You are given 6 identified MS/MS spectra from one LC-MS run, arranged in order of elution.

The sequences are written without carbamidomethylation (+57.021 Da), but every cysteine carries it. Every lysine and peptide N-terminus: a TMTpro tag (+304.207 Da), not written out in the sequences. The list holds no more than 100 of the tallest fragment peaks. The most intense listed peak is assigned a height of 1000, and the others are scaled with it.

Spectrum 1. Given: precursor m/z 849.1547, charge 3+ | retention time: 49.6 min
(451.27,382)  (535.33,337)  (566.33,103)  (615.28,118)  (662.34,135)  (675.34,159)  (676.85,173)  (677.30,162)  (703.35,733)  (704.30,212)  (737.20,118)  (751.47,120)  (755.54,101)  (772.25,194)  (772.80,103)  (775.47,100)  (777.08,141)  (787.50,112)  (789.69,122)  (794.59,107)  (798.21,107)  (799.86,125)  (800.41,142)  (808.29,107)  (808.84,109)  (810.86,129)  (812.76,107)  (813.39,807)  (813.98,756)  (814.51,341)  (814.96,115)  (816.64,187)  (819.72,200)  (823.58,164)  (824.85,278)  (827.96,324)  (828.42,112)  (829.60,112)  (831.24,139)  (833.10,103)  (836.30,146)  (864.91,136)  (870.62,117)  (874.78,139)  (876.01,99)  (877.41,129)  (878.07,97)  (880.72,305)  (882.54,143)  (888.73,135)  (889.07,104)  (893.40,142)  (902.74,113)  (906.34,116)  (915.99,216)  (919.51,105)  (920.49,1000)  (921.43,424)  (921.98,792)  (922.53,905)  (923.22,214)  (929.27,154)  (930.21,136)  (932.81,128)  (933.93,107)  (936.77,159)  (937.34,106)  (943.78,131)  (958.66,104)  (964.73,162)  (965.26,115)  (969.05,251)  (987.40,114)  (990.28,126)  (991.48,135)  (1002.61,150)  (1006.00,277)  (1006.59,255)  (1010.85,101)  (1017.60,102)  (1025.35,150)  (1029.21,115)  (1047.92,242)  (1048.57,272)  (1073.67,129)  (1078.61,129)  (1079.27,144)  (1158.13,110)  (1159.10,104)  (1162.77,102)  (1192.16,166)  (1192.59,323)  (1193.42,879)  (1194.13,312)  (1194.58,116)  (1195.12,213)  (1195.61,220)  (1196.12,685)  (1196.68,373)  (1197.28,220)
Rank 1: TEPAPPPAGAKPQEDK
P(correct): 0.99
Theoretical neutral mass: 2544.4369 Da
Peak identities: 451.27 is y1+; 566.33 is y2+; 920.49 is y5+; 922.53 is y12++; 535.33 is b2+; 703.35 is b4+; 800.41 is b5+; 813.39 is b11++; 704.30 is b4+ M+1; 921.43 is y5+ M+1

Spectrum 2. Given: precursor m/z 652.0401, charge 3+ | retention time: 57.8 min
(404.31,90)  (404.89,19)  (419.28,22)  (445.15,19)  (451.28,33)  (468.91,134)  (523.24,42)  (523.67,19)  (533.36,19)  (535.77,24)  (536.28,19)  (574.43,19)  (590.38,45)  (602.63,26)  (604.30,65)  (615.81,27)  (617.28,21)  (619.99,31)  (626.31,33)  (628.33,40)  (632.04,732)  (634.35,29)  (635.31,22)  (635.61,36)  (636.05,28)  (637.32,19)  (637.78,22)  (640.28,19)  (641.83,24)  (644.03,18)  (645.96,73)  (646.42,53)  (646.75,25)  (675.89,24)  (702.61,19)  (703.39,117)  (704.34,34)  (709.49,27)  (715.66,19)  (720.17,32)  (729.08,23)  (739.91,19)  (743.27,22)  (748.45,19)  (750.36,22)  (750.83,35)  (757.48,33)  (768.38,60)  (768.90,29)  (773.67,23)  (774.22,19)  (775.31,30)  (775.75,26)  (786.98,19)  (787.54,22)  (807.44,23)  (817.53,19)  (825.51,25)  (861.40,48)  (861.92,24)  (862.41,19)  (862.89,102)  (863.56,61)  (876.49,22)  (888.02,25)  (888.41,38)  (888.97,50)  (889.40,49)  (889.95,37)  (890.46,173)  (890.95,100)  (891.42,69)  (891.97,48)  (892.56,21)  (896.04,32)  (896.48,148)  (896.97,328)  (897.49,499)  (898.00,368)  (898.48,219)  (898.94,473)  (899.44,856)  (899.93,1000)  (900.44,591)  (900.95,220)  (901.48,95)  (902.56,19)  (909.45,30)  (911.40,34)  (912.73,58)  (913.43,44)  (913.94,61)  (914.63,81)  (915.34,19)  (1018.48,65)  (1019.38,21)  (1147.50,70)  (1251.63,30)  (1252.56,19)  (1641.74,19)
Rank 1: NGQVWEESLKR
P(correct): 0.90
Theoretical neutral mass: 1953.0929 Da
Peak identities: 807.44 is y4+; 404.31 is y4++; 468.91 is y5++; 1251.63 is y7+; 626.31 is y7++; 675.89 is y8++; 768.38 is y10++; 419.28 is b1+; 604.30 is b3+; 703.39 is b4+; 889.40 is b5+; 1018.48 is b6+; 1147.50 is b7+; 890.46 is b10++; 590.38 is y2-NH3+; 704.34 is b4+ M+1; 1019.38 is b6+ M+1; 1252.56 is y7+ M+1

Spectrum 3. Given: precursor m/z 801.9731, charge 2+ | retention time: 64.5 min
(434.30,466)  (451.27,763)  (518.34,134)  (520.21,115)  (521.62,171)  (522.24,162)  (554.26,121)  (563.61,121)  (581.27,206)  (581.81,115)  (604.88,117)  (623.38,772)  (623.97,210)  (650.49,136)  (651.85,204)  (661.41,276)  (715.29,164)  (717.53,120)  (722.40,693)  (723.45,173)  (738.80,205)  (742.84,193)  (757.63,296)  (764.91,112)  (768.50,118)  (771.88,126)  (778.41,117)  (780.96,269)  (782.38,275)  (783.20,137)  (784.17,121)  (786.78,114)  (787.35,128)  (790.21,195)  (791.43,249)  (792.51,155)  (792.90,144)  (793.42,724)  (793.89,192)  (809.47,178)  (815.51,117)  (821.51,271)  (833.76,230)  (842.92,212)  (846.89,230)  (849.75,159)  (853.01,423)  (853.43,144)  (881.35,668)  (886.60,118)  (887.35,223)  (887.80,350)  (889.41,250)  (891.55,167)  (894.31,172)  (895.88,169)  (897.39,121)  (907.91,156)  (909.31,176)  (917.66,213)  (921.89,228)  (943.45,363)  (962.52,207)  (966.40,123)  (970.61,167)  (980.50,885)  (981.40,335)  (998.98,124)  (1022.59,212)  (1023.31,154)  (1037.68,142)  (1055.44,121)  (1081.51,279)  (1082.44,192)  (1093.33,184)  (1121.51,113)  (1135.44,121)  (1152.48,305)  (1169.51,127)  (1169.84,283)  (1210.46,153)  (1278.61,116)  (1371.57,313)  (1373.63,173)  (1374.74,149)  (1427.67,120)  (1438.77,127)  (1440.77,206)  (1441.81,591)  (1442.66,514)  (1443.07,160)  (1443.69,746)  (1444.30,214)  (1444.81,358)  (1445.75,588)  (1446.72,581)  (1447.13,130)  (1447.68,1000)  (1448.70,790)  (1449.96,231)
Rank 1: EFSNVVTAK
P(correct): 0.99
Theoretical neutral mass: 1601.9274 Da
Peak identities: 451.27 is y1+; 522.24 is y2+; 623.38 is y3+; 722.40 is y4+; 821.51 is y5+; 1022.59 is y7+; 1169.51 is y8+; 434.30 is b1+; 581.27 is b2+; 782.38 is b4+; 881.35 is b5+; 980.50 is b6+; 1081.51 is b7+; 1152.48 is b8+; 962.52 is b6-H2O+; 792.90 is precursor-H2O++; 723.45 is y4+ M+1; 783.20 is b4+ M+1; 981.40 is b6+ M+1; 1082.44 is b7+ M+1

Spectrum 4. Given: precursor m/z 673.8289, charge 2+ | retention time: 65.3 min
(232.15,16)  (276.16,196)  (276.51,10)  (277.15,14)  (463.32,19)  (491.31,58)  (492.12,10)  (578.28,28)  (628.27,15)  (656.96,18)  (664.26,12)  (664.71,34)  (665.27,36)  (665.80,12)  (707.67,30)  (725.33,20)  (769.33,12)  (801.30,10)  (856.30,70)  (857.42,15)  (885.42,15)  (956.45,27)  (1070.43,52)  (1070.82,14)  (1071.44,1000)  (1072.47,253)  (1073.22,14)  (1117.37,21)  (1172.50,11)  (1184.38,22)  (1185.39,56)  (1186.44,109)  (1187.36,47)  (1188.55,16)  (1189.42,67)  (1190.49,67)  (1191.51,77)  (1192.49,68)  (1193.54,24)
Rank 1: WSFCADTR
P(correct): 0.99
Theoretical neutral mass: 1345.6410 Da
Peak identities: 276.16 is y2+; 856.30 is y7+; 491.31 is b1+; 578.28 is b2+; 725.33 is b3+; 885.42 is b4+; 956.45 is b5+; 1071.44 is b6+; 1172.50 is b7+; 664.71 is precursor-H2O++; 492.12 is b1+ M+1; 1072.47 is b6+ M+1

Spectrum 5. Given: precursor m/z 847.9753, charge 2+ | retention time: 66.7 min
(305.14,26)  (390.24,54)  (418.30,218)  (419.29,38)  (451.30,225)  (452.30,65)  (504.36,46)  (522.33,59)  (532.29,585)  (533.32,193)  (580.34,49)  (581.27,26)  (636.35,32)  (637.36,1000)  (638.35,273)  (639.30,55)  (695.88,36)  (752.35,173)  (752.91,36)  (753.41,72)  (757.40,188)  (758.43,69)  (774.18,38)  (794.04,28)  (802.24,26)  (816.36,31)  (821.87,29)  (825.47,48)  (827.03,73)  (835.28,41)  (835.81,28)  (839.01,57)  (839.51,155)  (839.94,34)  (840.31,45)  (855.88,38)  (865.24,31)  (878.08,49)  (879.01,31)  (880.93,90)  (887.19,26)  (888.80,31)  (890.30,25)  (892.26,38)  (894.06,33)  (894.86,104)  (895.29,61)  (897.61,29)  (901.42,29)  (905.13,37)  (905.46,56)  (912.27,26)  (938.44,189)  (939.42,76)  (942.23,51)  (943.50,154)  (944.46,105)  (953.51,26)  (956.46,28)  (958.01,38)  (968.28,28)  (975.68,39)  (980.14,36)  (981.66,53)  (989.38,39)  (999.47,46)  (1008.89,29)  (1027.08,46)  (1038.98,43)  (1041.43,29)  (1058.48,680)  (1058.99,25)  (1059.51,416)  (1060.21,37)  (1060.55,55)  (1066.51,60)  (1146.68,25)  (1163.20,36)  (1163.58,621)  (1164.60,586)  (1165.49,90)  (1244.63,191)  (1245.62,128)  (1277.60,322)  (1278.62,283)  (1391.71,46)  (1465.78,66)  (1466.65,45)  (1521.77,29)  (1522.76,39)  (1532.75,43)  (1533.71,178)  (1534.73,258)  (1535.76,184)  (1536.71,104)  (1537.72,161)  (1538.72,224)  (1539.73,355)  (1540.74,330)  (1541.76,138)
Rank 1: LNPQWDGEK
P(correct): 0.99
Theoretical neutral mass: 1693.9285 Da
Peak identities: 451.30 is y1+; 580.34 is y2+; 637.36 is y3+; 752.35 is y4+; 938.44 is y5+; 1066.51 is y6+; 1163.58 is y7+; 1277.60 is y8+; 418.30 is b1+; 532.29 is b2+; 757.40 is b4+; 943.50 is b5+; 1058.48 is b6+; 1244.63 is b8+; 1041.43 is b6-NH3+; 390.24 is a1+; 504.36 is a2+; 419.29 is b1+ M+1; 452.30 is y1+ M+1; 533.32 is b2+ M+1; 638.35 is y3+ M+1; 758.43 is b4+ M+1; 939.42 is y5+ M+1; 944.46 is b5+ M+1; 1245.62 is b8+ M+1; 1278.62 is y8+ M+1

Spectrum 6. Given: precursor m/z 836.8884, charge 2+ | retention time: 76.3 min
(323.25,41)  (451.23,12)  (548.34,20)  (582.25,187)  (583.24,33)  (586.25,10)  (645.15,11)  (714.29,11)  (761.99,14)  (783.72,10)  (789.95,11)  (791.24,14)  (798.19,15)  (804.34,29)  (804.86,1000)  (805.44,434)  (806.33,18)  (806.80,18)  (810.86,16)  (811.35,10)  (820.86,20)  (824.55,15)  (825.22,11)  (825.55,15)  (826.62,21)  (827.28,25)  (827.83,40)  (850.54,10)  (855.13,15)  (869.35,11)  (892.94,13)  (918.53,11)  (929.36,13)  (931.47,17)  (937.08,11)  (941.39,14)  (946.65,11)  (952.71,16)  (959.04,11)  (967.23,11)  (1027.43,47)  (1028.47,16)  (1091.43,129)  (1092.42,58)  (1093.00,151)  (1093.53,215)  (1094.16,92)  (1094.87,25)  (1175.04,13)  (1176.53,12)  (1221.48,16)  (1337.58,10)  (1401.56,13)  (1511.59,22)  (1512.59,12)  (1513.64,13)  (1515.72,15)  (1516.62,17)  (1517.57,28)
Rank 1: M(ox)EYMTDYFPR
P(correct): 0.90
Theoretical neutral mass: 1671.7598 Da
Peak identities: 582.25 is y4+; 1091.43 is b6+; 827.83 is precursor-H2O++; 583.24 is y4+ M+1

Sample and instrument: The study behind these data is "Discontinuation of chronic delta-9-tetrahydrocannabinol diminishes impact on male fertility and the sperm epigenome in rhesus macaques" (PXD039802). Origin (species): Macaca mulatta. The sample: run type: fraction series; material: seminal fluid; mixed conditions: pre-THC, moderate THC, heavy THC and post-discontinuation samples plus pooled reference. Protein cleavage by trypsin. Mass spectrometer used: Orbitrap Fusion. The fragment scans are low resolution (about ±0.5 m/z).